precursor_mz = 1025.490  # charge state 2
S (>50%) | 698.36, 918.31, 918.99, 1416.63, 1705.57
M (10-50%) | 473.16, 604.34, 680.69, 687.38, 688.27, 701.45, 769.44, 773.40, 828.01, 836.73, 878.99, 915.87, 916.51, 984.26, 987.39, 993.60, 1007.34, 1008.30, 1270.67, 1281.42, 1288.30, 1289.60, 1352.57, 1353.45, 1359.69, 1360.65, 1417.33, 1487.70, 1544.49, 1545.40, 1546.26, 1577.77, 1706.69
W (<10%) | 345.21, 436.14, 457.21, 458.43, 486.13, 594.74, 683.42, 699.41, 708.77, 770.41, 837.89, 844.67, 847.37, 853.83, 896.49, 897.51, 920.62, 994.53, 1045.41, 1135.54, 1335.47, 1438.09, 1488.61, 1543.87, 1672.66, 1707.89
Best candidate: TIYQGAGPM(+15.99)QAM(+15.99)APQGAPTK
How sure: almost certain
Mods: oxidation on M9 and oxidation on M12 | Chemical formula: C87H140N24O29S2 | Intensity explained: 53% | Bonds covered: 11 of 19 | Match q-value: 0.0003 | Source protein: Roquin-1 (RC3H1, Q5TC82) | Measured neutral mass: 2048.965 Da | Order not fixed by the main ion series: T1-Y3, P8-Q10, P14-Q15, G16-A17, P18-K20
Annotated peaks: 345.21 (y3); 473.16 (y5); 680.69 (y13(2+)); 698.36 (y7); 699.41 (y7 M+1); 708.77 (y14(2+)); 769.44 (y8); 828.01 (y17-H2O(2+)); 836.73 (y17(2+)); 916.51 (y9); 918.31 (y18(2+) or b9-NH3); 987.39 (y10); 1045.41 (b10-H2O); 1281.42 (b12); 1335.47 (b13-NH3); 1352.57 (b13); 1353.45 (b13 M+1); 1359.69 (y13); 1360.65 (y13 M+1); 1416.63 (y14); 1487.70 (y15); 1488.61 (y15 M+1); 1544.49 (y16); 1545.40 (y16 M+1); 1577.77 (b15); 1672.66 (y17); 1705.57 (b17); 1706.69 (b17 M+1)

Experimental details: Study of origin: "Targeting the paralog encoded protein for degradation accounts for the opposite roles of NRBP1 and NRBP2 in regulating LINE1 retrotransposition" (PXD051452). The sample was obtained from Homo sapiens. The sample: strain: MCF-7; material: cells; extract: immunoprecipitate, in-gel trypsin digest. Proteolysis was carried out with trypsin. Expect fragment mass errors of up to 0.5 m/z.